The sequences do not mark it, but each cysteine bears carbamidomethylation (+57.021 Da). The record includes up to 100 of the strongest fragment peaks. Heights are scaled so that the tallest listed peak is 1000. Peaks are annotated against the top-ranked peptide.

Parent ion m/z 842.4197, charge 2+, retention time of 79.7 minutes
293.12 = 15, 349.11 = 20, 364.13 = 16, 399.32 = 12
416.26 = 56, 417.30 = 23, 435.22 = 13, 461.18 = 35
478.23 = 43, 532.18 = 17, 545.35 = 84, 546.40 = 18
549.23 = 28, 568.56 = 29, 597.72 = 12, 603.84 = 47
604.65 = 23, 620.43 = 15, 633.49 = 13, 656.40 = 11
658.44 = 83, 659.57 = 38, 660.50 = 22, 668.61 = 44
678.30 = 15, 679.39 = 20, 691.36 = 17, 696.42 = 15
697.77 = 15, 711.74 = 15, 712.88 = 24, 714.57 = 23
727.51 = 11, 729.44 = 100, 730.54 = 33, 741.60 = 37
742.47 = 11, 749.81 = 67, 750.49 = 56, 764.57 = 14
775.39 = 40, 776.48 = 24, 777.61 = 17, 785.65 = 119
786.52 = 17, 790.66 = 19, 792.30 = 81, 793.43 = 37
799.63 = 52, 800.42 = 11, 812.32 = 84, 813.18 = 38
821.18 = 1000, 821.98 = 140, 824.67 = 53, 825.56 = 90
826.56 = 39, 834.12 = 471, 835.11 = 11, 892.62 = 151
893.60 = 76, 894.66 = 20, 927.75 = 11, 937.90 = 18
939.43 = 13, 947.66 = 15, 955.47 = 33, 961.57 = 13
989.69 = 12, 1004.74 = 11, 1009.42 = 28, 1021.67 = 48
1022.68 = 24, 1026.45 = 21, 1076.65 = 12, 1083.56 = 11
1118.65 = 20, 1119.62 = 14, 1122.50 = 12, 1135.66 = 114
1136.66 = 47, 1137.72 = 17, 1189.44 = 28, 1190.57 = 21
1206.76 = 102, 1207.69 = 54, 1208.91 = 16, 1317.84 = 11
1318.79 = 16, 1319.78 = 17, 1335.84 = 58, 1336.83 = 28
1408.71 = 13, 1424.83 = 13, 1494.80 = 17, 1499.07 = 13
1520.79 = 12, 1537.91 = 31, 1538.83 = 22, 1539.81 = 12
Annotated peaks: y3 416.26; y4 545.35; y5 658.44; y6 729.44; y7 892.62; y8 1021.67; y9 1135.66; y9^2 568.56; y10 1206.76; y10^2 603.84; y11 1335.84; y11^2 668.61; y12^2 749.81; y13^2 785.65; b4 478.23; b5 549.23; b7 792.30; b8 955.47; b9 1026.45; b13 1537.91; b7-NH3 775.39; b9-NH3 1009.42; y4+i 546.40; y5+i 659.57; y6+i 730.54; b7-NH3+i 776.48; b7+i 793.43; y7+i 893.60; y8+i 1022.68; y9+i 1136.66; y10+i 1207.69; y11+i 1336.83; b13+i 1538.83
Top candidate: [Carbamyl]-AAYEANEYAIERIK
Probability correct: 85%
Not ruled out: -
PTMs: carbamylation on the N-terminus
Elemental formula: C74H114N20O25
Calculated mass: 1682.8264 Da
Precursor error: -0.9 ppm
Source protein: Molybdopterin synthase catalytic subunit (moaE, O31705)
Protein positions: 103-116
Protein's organism: Bacillus subtilis
Measured neutral mass: 1682.825 Da

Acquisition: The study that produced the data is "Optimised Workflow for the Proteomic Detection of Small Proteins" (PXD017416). The sample under study is from Bacillus subtilis subsp. subtilis str. 168. Sample details: strain: 168 trp+; material: cells; extract: Lys-C digest; method: LTQ Orbitrap Elite, CID. How were the ions fragmented? By CID. Fragment tolerance: 0.5 m/z.